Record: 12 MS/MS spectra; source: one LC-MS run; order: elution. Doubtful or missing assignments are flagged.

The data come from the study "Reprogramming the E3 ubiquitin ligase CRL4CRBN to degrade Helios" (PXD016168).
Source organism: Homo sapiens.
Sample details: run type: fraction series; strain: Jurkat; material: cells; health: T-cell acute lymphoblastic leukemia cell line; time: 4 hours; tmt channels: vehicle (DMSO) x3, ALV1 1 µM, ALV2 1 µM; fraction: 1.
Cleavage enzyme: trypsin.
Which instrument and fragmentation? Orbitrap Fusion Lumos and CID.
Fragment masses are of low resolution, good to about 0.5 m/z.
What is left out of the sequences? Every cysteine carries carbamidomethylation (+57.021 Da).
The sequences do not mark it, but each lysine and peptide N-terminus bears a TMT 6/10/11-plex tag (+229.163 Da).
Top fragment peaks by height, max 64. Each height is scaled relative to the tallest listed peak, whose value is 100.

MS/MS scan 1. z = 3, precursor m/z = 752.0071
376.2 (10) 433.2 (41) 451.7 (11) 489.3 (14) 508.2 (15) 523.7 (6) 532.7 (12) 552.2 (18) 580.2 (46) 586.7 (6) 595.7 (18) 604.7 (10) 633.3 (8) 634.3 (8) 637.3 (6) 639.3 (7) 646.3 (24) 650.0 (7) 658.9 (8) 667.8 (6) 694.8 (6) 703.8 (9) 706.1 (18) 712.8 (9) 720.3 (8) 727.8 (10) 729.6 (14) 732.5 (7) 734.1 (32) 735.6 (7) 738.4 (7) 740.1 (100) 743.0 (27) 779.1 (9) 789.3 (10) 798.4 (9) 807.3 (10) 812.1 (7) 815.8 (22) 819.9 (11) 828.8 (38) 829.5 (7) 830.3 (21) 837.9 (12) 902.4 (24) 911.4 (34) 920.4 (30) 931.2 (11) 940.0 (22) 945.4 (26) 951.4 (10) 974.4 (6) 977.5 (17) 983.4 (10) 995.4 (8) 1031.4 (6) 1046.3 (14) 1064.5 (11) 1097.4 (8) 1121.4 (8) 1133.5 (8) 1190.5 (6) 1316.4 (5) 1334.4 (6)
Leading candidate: NDSSSSLGSGSTDSYFGSNR
Posterior probability: 99%
Theoretical neutral mass: 2252.9985 Da; Error: +0.5 ppm; Share of listed intensity explained: 58%; Cleavages seen: 14 of 19; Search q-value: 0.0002
Matched peaks: 376.2 [y3] | 433.2 [y4] | 523.7 [y9^2] | 552.2 [b10-18^2] | 580.2 [y5] | 586.7 [y11-18^2] | 595.7 [y11^2 or b11-18^2] | 604.7 [b11^2] | 633.3 [b4] | 639.3 [y12^2] | 646.3 [b12-18^2] | 658.9 [y13-18^2] | 667.8 [y13^2] | 703.8 [b13-18^2] | 712.8 [b13^2] | 720.3 [b5] | 789.3 [b6-18] | 807.3 [b6] | 828.8 [b15-18^2] | 830.3 [y7] | 837.9 [b15^2] | 902.4 [b7-18 or b16-18^2] | 911.4 [b16^2] | 920.4 [b7] | 940.0 [b17^2] | 945.4 [y8] | 974.4 [b18-18^2] | 977.5 [b8] | 983.4 [b18^2] | 1031.4 [b19-18^2] | 1046.3 [y9] | 1064.5 [b9] | 1121.4 [b10] | 1133.5 [y10] | 1190.5 [y11] | 1316.4 [y13-18] | 1334.4 [y13]

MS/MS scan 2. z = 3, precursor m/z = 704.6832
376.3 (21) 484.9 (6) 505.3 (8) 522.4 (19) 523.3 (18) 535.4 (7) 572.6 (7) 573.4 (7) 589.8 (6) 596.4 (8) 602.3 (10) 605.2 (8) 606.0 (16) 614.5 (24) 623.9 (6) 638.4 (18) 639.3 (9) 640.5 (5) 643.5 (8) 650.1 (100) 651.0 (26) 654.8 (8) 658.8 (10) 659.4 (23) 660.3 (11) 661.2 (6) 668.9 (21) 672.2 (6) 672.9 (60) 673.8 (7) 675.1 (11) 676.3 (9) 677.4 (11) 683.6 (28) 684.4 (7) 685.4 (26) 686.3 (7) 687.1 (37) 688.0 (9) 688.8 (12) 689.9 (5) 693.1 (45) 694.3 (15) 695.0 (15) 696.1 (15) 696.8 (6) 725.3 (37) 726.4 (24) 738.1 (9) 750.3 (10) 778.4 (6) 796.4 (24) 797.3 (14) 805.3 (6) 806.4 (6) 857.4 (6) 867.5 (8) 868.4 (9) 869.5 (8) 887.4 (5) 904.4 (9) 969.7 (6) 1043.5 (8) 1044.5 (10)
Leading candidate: DEQTPGWTTAASDM[Oxidation]K
Posterior probability: 99%
Theoretical neutral mass: 2111.0247 Da; Error: +1.5 ppm; Share of listed intensity explained: 41%; Cleavages seen: 10 of 14; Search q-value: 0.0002
Matched peaks: 376.3 [y1] | 484.9 [y7^2] | 505.3 [y2-18] | 522.4 [b7^2] | 523.3 [y2] | 535.4 [y8^2] | 602.3 [b3] | 614.5 [b9-18^2] | 638.4 [y3] | 639.3 [y3 isotope] | 650.1 [b10-18^2] | 658.8 [b10^2] | 685.4 [b11-18^2 or b4-18] | 725.3 [y4] | 738.1 [b12^2] | 778.4 [y5-18] | 796.4 [y5] | 797.3 [y5 isotope] | 857.4 [b6] | 867.5 [y6] | 1043.5 [b7]

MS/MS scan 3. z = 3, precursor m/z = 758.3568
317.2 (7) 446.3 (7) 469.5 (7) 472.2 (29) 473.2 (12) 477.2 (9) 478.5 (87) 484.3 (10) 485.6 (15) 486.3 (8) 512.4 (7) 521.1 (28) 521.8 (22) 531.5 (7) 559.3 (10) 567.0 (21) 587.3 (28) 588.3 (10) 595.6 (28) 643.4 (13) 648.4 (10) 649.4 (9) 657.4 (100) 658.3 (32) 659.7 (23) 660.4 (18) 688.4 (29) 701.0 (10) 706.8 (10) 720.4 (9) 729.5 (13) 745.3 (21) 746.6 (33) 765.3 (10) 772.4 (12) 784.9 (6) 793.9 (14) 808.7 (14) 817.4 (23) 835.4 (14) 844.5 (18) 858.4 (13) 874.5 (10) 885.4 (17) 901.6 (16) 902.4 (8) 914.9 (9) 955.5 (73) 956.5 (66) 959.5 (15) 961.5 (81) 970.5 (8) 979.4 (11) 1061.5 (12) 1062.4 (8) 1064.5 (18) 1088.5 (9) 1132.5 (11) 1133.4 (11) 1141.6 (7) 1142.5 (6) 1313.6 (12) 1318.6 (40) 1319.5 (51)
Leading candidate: ENGLEECAGEPLSADPEAR
Posterior probability: 99%
Theoretical neutral mass: 2272.0480 Da; Error: +0.2 ppm; Share of listed intensity explained: 37%; Cleavages seen: 11 of 18; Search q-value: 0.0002
Matched peaks: 469.5 [y9-18^2] | 472.2 [y4] | 478.5 [y9^2] | 531.5 [b7^2] | 587.3 [y5] | 588.3 [y5 isotope] | 595.6 [b9^2] | 643.4 [b4] | 658.3 [y6] | 659.7 [b10^2] | 745.3 [y7] | 772.4 [b5] | 808.7 [b13^2] | 858.4 [y8] | 955.5 [y9] | 1061.5 [b7] | 1062.4 [b7 isotope] | 1132.5 [b8] | 1141.6 [y11] | 1142.5 [y11 isotope] | 1318.6 [b10]

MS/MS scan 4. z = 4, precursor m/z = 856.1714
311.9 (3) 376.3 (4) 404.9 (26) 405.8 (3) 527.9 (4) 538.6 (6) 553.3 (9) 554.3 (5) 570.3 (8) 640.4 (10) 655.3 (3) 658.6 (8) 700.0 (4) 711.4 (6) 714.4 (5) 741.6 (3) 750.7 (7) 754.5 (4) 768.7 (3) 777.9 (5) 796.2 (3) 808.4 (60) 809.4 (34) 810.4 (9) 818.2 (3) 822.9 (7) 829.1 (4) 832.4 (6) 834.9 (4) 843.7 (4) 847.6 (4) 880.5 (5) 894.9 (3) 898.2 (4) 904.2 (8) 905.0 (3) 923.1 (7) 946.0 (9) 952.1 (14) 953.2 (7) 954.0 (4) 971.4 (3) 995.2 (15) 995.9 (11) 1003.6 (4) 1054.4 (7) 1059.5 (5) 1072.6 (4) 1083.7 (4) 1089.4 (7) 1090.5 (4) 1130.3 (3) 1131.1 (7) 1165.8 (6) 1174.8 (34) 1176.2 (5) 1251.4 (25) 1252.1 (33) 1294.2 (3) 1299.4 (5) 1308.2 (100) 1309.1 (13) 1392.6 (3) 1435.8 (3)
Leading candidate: YYVNTTTNETTWERPSSSPGIPASPGSHR
Posterior probability: 99%
Theoretical neutral mass: 3420.6538 Da; Error: +0.8 ppm; Share of listed intensity explained: 34%; Cleavages seen: 11 of 28; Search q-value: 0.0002
Matched peaks: 404.9 [y8^2] | 553.3 [y5] | 554.3 [y5 isotope] | 640.4 [y6] | 655.3 [b3] | 658.6 [b9^2] | 711.4 [y7] | 808.4 [y8] | 809.4 [y8 isotope] | 971.4 [b6] | 995.2 [b14^2] | 1003.6 [y19^2] | 1072.6 [b7] | 1251.4 [b20^2]

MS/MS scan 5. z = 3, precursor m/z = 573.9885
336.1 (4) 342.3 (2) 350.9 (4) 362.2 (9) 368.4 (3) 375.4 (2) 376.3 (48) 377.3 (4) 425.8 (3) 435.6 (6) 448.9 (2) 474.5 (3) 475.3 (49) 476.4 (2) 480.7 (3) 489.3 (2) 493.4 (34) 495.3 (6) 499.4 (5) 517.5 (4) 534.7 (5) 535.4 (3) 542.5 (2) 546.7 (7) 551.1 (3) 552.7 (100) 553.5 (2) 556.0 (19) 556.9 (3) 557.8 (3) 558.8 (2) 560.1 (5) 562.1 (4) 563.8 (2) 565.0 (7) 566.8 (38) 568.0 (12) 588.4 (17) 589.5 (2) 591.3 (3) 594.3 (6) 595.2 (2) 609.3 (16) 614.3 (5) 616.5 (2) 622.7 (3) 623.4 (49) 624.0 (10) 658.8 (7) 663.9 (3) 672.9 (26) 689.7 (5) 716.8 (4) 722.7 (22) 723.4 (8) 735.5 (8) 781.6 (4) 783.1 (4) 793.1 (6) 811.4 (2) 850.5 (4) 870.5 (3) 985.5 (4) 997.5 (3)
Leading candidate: QHVEFDM[Oxidation]LVK
Posterior probability: 99%
Theoretical neutral mass: 1718.9431 Da; Error: +0.3 ppm; Share of listed intensity explained: 52%; Cleavages seen: 8 of 9; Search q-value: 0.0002
Matched peaks: 362.2 [b4^2] | 376.3 [y1] | 377.3 [y1 isotope] | 425.8 [y5^2] | 475.3 [y2] | 476.4 [y2 isotope] | 493.4 [b6^2] | 495.3 [b2] | 499.4 [y6^2] | 563.8 [y7^2] | 566.8 [b7^2] | 588.4 [y3] | 589.5 [y3 isotope] | 594.3 [b3] | 595.2 [b3 isotope] | 623.4 [b8^2] | 672.9 [b9^2 or y9-18^2] | 723.4 [b4] | 735.5 [y4] | 850.5 [y5] | 870.5 [b5] | 985.5 [b6] | 997.5 [y6]

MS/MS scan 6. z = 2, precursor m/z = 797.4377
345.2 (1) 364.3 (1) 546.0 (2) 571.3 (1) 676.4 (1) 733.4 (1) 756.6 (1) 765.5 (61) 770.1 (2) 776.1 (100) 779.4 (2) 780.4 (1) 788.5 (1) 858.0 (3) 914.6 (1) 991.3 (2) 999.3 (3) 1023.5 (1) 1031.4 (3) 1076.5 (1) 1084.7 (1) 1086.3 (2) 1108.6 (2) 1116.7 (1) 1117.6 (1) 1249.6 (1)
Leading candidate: AMQTGVTGIM[Oxidation]IAR
Posterior probability: 45%
Not ruled out: AM[Oxidation]QTGVTGIMIAR 15%
The peaks do not settle the modification site.
Matched peaks, assuming the first: -

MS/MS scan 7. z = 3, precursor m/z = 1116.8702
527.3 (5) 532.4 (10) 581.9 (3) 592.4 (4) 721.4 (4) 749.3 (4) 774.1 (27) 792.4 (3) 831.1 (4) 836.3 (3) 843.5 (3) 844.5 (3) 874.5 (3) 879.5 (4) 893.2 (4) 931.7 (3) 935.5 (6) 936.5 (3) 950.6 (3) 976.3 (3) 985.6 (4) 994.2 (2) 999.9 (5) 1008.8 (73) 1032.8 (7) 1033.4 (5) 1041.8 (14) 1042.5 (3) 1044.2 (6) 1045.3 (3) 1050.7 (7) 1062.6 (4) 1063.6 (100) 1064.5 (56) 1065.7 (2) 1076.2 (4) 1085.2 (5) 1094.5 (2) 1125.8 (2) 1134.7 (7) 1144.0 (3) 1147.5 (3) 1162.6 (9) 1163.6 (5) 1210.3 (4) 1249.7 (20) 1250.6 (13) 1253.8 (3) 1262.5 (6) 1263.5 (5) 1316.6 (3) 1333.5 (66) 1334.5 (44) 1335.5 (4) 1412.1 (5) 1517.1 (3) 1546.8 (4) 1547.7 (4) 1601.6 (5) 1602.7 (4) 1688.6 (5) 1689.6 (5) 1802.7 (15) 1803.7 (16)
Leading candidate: SPISDNSGCDAPGNSNPSLSVPSSAESEK
Posterior probability: 99%
Theoretical neutral mass: 3347.5829 Da; Error: +1.8 ppm; Share of listed intensity explained: 82%; Cleavages seen: 15 of 28; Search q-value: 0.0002
Matched peaks: 527.3 [b3] | 532.4 [y8^2] | 581.9 [y9^2] | 592.4 [y3] | 721.4 [y4] | 774.1 [y13^2] | 843.5 [b6] | 874.5 [y15^2] | 879.5 [y6] | 931.7 [y16^2] | 1008.8 [y18^2] | 1041.8 [b19-18^2] | 1044.2 [y19^2] | 1063.6 [y8] | 1064.5 [y8 isotope] | 1147.5 [b9] | 1162.6 [y9] | 1163.6 [y9 isotope] | 1249.7 [y10] | 1250.6 [y10 isotope] | 1262.5 [b10] | 1263.5 [b10 isotope] | 1316.6 [b11-17] | 1333.5 [b11] | 1334.5 [b11 isotope] | 1546.8 [y13] | 1547.7 [y13 isotope] | 1601.6 [b14] | 1602.7 [b14 isotope] | 1688.6 [b15] | 1689.6 [b15 isotope] | 1802.7 [b16] | 1803.7 [b16 isotope]

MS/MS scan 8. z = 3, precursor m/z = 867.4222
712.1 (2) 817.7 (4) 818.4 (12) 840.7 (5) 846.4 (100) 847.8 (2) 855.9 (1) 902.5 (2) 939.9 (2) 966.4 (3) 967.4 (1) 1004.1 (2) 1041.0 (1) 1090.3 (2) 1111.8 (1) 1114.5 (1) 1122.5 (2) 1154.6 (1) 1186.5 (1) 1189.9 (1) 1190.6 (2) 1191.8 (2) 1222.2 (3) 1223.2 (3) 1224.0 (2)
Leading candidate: QYSSYNFFRPDNEEAM[Oxidation]K
Posterior probability: 90%
Theoretical neutral mass: 2599.2419 Da; Error: +1.1 ppm; Share of listed intensity explained: 12%; Cleavages seen: 2 of 16; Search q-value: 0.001
Matched peaks: 712.1 [b9^2] | 818.4 [b11^2] | 966.4 [y6] | 967.4 [y6 isotope]

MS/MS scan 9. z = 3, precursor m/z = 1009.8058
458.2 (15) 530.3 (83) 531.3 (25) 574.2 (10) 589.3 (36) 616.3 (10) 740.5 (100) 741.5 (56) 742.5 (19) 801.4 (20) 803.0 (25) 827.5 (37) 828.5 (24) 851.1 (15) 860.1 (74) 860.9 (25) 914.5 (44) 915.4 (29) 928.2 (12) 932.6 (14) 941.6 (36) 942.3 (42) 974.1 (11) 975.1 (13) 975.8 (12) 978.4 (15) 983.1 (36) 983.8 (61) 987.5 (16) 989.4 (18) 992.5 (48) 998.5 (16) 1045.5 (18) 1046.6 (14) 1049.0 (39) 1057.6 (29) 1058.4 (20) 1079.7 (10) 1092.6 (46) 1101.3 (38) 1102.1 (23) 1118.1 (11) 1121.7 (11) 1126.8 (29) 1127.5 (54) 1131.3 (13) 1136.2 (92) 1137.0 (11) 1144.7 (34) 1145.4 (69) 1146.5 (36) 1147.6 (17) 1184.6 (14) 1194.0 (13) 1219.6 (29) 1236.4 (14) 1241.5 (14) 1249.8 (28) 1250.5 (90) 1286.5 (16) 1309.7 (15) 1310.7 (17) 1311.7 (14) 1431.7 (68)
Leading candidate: LDSSEMDHSENEDYTMSSPLPGK
Posterior probability: 90%
Theoretical neutral mass: 3026.3891 Da; Error: +2.1 ppm; Share of listed intensity explained: 42%; Cleavages seen: 10 of 22; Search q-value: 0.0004
Matched peaks: 458.2 [b2] | 530.3 [y3] | 531.3 [y3 isotope] | 616.3 [b9^2] | 740.5 [y5] | 741.5 [y5 isotope] | 827.5 [y6] | 828.5 [y6 isotope] | 860.1 [b13^2] | 914.5 [y7] | 915.4 [y7 isotope] | 932.6 [b14-18^2] | 941.6 [b14^2] | 942.3 [y15^2] | 983.1 [b15-18^2] | 989.4 [b7-18] | 1045.5 [y8] | 1046.6 [y8 isotope] | 1057.6 [b16^2] | 1101.3 [b17^2] | 1144.7 [b18^2] | 1249.8 [b20^2] | 1309.7 [y10]

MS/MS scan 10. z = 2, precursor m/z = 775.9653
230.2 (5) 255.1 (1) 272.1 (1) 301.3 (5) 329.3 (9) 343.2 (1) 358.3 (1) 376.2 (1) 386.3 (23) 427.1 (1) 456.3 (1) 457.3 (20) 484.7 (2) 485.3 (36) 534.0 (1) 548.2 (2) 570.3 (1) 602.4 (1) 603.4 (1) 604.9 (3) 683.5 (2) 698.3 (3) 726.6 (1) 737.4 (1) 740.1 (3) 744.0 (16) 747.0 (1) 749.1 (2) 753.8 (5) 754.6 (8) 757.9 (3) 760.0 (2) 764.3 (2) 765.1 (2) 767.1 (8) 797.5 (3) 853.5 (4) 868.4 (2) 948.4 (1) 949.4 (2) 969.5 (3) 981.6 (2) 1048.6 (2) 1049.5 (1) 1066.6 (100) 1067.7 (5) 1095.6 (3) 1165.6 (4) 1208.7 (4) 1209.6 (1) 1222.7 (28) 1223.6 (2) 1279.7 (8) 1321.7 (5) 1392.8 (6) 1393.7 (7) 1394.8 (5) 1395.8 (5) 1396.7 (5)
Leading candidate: VGVPTAVQNLAPR
Posterior probability: 99%
Theoretical neutral mass: 1549.9143 Da; Error: +1.1 ppm; Share of listed intensity explained: 72%; Cleavages seen: 11 of 12; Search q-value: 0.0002
Matched peaks: 272.1 [y2] | 301.3 [a1] | 329.3 [b1] | 343.2 [y3] | 386.3 [b2] | 456.3 [y4] | 457.3 [a3] | 485.3 [b3] | 570.3 [y5] | 698.3 [y6] | 767.1 [precursor-18^2] | 797.5 [y7] | 853.5 [b7] | 868.4 [y8] | 969.5 [y9] | 981.6 [b8] | 1048.6 [y10-18] | 1066.6 [y10] | 1095.6 [b9] | 1165.6 [y11] | 1208.7 [b10] | 1209.6 [b10 isotope] | 1222.7 [y12] | 1223.6 [y12 isotope] | 1279.7 [b11]

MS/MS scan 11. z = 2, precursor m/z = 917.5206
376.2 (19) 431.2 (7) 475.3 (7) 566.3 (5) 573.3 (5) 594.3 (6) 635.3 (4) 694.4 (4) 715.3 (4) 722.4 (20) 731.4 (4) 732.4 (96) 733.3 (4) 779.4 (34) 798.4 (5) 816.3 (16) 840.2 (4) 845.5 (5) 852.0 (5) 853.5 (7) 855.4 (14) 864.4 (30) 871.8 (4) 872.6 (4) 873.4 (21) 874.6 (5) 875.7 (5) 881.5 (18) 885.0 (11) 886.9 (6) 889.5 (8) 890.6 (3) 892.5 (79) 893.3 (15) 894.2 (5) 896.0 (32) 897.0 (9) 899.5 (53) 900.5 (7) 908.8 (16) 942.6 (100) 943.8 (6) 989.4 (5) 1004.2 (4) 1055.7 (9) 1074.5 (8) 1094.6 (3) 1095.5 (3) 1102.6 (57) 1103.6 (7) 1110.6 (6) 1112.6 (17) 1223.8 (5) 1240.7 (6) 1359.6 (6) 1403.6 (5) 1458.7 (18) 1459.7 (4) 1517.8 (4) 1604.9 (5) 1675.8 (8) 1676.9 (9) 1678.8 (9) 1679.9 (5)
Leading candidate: SNYQGLPLPCVK
Posterior probability: 99%
Theoretical neutral mass: 1833.0224 Da; Error: +2.3 ppm; Share of listed intensity explained: 66%; Cleavages seen: 11 of 11; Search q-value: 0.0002
Matched peaks: 376.2 [y1] | 431.2 [b2] | 475.3 [y2] | 566.3 [a3] | 594.3 [b3] | 635.3 [y3] | 694.4 [a4] | 715.3 [y4-17] | 722.4 [b4] | 732.4 [y4] | 733.3 [y4 isotope] | 779.4 [b5] | 845.5 [y5] | 864.4 [a6] | 892.5 [b6] | 893.3 [b6 isotope] | 908.8 [precursor-18^2] | 942.6 [y6] | 989.4 [b7] | 1055.7 [y7] | 1074.5 [a8] | 1094.6 [y8-18] | 1095.5 [y8-17] | 1102.6 [b8] | 1103.6 [b8 isotope] | 1112.6 [y8] | 1240.7 [y9] | 1359.6 [b10] | 1403.6 [y10] | 1458.7 [b11] | 1459.7 [b11 isotope] | 1517.8 [y11]

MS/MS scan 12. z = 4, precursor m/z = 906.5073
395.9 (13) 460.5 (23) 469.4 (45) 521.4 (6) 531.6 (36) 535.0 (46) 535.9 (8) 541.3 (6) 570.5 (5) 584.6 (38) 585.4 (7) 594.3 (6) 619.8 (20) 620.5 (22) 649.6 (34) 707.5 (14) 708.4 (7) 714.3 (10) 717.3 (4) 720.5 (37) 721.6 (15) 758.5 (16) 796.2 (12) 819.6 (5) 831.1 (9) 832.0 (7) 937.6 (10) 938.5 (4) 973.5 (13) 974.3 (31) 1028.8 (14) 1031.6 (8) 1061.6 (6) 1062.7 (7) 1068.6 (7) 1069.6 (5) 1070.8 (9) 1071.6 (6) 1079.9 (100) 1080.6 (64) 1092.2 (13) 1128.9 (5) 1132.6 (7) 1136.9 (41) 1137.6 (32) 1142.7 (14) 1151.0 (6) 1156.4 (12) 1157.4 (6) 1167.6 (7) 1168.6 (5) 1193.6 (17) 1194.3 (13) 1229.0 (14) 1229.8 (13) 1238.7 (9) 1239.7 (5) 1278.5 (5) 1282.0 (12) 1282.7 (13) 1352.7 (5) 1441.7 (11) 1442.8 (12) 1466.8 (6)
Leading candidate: HNLITEMVALNPDFKPPADYKPPATR
Posterior probability: 99%
Theoretical neutral mass: 3621.9950 Da; Error: +1.4 ppm; Share of listed intensity explained: 60%; Cleavages seen: 12 of 25; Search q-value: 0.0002
Matched peaks: 469.4 [b6^2] | 531.6 [y7^2] | 535.0 [b7^2] | 541.3 [y5] | 584.6 [b8^2] | 594.3 [b3] | 619.8 [b9^2] | 649.6 [y13^3] | 707.5 [b4] | 708.4 [b4 isotope] | 720.5 [y15^3] | 758.5 [y16^3] | 796.2 [y17^3] | 819.6 [y18^3] | 937.6 [b6] | 938.5 [b6 isotope] | 973.5 [y13^2] | 1061.6 [y7] | 1068.6 [b7] | 1069.6 [b7 isotope] | 1070.8 [y15-18^2] | 1079.9 [y15^2] | 1136.9 [y16^2] | 1167.6 [b8] | 1168.6 [b8 isotope] | 1193.6 [y17^2] | 1229.0 [y18^2] | 1238.7 [b9] | 1239.7 [b9 isotope] | 1278.5 [y19^2] | 1282.0 [b19^2] | 1441.7 [y11] | 1442.8 [y11 isotope]